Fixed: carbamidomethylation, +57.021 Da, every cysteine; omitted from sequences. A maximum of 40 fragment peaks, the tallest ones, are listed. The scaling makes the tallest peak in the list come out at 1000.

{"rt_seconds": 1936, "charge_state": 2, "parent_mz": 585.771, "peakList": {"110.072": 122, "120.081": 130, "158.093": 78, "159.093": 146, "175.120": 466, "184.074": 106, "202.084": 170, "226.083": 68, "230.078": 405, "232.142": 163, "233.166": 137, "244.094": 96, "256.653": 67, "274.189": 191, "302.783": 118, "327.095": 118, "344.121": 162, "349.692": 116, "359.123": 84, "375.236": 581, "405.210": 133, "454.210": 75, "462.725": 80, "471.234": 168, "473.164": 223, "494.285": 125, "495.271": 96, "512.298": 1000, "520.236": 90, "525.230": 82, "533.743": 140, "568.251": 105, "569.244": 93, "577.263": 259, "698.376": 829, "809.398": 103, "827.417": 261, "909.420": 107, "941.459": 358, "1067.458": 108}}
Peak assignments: 175.12 -> y1 +R, 274.19 -> y2 +V, 375.24 -> y3 +T, 512.30 -> y4 +H, 256.65 -> y4 2+, 698.38 -> y5 +W, 349.69 -> y5 2+, 827.42 -> y6 +E, 941.46 -> y7 +N, 471.23 -> y7 2+, 230.08 -> b2 +ND, 344.12 -> b3 +N, 473.16 -> b4 +E, 158.09 -> y1-NH3, 494.29 -> y4-H2O, 495.27 -> y4-NH3, 809.40 -> y6-H2O, 405.21 -> y6-H2O 2+, 462.73 -> y7-NH3 2+, 520.24 -> y8-NH3 2+, 327.10 -> b3-NH3, 202.08 -> a2, 577.26 -> prec-NH3 2+, 226.08 -> internal-NE-H2O, 244.09 -> internal-NE, 359.12 -> internal-DNE, 110.07 -> imm H, 159.09 -> imm W
Rank 1: NDNEWHTVR [firm, 99%]
Modified residues: none; Chemical formula: C49H71N17O17; Monoisotopic mass: 1169.5214 Da; Share of listed intensity explained: 83%; Precursor neutral mass: 1169.527 Da; Cleavage: one end was not made by the enzyme

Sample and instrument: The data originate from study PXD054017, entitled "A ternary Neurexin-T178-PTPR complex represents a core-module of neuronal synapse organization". Species listed for the study: Mus musculus and Rattus norvegicus. Proteins were cut into peptides with trypsin. The spectra were recorded with HCD fragmentation.